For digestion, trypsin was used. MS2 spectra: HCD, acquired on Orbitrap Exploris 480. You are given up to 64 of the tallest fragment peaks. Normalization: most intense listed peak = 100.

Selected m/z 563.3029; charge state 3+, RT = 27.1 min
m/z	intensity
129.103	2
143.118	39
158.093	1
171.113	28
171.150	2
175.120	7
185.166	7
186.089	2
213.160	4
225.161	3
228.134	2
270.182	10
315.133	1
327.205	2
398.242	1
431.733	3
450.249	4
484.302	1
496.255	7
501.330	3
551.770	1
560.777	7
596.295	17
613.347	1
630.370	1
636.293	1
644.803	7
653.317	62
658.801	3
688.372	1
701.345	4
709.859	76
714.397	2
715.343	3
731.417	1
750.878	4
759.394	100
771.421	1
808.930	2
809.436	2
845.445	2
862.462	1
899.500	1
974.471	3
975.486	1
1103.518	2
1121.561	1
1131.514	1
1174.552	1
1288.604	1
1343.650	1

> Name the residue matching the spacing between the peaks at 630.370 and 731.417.
It works out to 101.047, which fits threonine (T) (residue mass 101.048).

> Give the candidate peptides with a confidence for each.
AVVLNAEEMTEAVRR
Match probability: 99%

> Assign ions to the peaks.
759.394 y13^2 | 709.859 y12^2 | 653.317 y11^2 | 143.118 a2 | 171.113 b2 | 596.295 y10^2 | 270.182 b3 | 644.803 y11-17^2 | 185.166 VL-28 internal | 560.777 y9^2 | 496.255 y8^2 | 175.120 y1 | 701.345 y12-17^2 | 750.878 y13-17^2 | 213.160 VL internal | 431.733 y7^2 | 974.471 y8-17 | 501.330 y4 | 228.134 LN internal | 1103.518 y9-17 | 809.436 y14^2 M+1 | 327.205 VLN internal | 186.089 NA internal | 714.397 y6-17 | 808.930 y14^2 | 731.417 y6 | 862.462 y7 | 484.302 y4-17 | 158.093 y1-17 | 398.242 VLNA internal | 1174.552 y10-17 | 613.347 y5-17 | 551.770 y9-18^2 | 1288.604 y11-17 | 315.133 NAE internal | 630.370 y5

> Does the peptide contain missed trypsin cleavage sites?
Missed after R14; count 1.

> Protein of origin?
Homocysteine biosynthesis enzyme sulfur-incorporation domain-containing protein (DVU_2938, Q727B7, Nitratidesulfovibrio vulgaris), residues 22 to 36.

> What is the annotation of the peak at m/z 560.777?
The peak at m/z 560.777 comes from y9^2, that is, the last 9 residues (EEMTEAVRR), charge 2+.

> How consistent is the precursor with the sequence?
Error +8.6 ppm vs. calculated m/z 563.2980.